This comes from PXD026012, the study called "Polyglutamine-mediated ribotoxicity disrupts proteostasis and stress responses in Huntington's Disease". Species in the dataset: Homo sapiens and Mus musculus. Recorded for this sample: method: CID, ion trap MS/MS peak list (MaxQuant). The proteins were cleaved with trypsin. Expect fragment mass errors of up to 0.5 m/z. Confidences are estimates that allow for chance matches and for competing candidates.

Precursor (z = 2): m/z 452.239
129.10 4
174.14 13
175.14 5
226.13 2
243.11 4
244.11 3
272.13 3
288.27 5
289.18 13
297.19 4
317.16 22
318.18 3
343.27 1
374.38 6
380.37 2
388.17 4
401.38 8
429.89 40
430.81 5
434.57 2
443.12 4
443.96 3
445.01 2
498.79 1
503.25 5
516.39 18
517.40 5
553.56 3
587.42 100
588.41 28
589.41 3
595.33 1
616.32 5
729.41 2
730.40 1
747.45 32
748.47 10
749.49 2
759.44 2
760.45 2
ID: [Acetyl]-MATVAAAAR (tentative); else QPMSATLR (doubtful)
The fragments do not clearly separate these candidates.
Identified fragments (top candidate): 174.14 (b1), 317.16 (y3), 388.17 (y4), 516.39 (b5), 517.40 (b5+i), 587.42 (b6), 588.41 (b6+i), 729.41 (b8)